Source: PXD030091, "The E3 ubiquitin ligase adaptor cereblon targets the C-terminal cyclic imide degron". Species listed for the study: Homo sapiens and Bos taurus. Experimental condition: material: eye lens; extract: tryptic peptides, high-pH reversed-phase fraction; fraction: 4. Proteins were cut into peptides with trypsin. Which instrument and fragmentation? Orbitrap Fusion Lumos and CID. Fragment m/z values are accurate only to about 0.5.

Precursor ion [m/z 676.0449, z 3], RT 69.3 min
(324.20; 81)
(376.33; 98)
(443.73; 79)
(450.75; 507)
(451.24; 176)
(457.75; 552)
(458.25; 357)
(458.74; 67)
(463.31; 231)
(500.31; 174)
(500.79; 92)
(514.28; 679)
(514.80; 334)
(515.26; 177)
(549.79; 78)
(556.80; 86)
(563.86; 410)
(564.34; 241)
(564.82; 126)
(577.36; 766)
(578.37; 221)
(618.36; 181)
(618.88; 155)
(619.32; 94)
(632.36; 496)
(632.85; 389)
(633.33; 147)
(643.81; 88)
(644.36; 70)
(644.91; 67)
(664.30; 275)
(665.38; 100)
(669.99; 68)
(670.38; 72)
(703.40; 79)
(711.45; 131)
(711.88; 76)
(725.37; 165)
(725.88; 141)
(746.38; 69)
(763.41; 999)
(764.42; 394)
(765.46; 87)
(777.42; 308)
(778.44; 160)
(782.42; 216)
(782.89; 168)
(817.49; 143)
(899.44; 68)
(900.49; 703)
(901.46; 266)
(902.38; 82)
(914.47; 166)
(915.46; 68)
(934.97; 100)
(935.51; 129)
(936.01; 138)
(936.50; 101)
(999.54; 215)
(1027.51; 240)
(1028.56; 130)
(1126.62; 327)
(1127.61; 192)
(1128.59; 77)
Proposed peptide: (tmt)-YAAELHLVHWNSK(tmt)
Est. probability: 99%
PTMs: a TMT 6/10/11-plex tag on the N-terminus and a TMT 6/10/11-plex tag on K13; Molecular formula: C89[13C]8H146N22[15N]2O23; Calculated mass: 2025.1202 Da; Matched intensity: 66%; Cleavages seen: 9 of 12; Protein match: Carbonic anhydrase 3 (CA3, Q3SZX4); Residues: 114-126; Residues whose order the peaks leave open: Y1-E4
Fragment assignments:
(324.20; 81) = ?
(376.33; 98) = y(1)
(443.73; 79) = ?
(450.75; 507) = y(5)^2
(451.24; 176) = ?
(457.75; 552) = b(6)^2
(458.25; 357) = ?
(458.74; 67) = ?
(463.31; 231) = y(2)
(500.31; 174) = y(6)^2
(500.79; 92) = ?
(514.28; 679) = b(7)^2
(514.80; 334) = ?
(515.26; 177) = ?
(549.79; 78) = ?
(556.80; 86) = y(7)^2
(563.86; 410) = b(8)^2
(564.34; 241) = ?
(564.82; 126) = ?
(577.36; 766) = y(3)
(578.37; 221) = y(3) iso1
(618.36; 181) = ?
(618.88; 155) = ?
(619.32; 94) = ?
(632.36; 496) = b(9)^2
(632.85; 389) = ?
(633.33; 147) = ?
(643.81; 88) = ?
(644.36; 70) = ?
(644.91; 67) = ?
(664.30; 275) = b(4)
(665.38; 100) = b(4) iso1
(669.99; 68) = prec-H2O^3
(670.38; 72) = ?
(703.40; 79) = ?
(711.45; 131) = ?
(711.88; 76) = ?
(725.37; 165) = b(10)^2
(725.88; 141) = ?
(746.38; 69) = ?
(763.41; 999) = y(4)
(764.42; 394) = y(4) iso1
(765.46; 87) = ?
(777.42; 308) = b(5)
(778.44; 160) = b(5) iso1
(782.42; 216) = ?
(782.89; 168) = b(11)^2
(817.49; 143) = ?
(899.44; 68) = ?
(900.49; 703) = y(5)
(901.46; 266) = y(5) iso1
(902.38; 82) = ?
(914.47; 166) = b(6)
(915.46; 68) = b(6) iso1
(934.97; 100) = ?
(935.51; 129) = ?
(936.01; 138) = ?
(936.50; 101) = ?
(999.54; 215) = y(6)
(1027.51; 240) = b(7)
(1028.56; 130) = b(7) iso1
(1126.62; 327) = b(8)
(1127.61; 192) = b(8) iso1
(1128.59; 77) = ?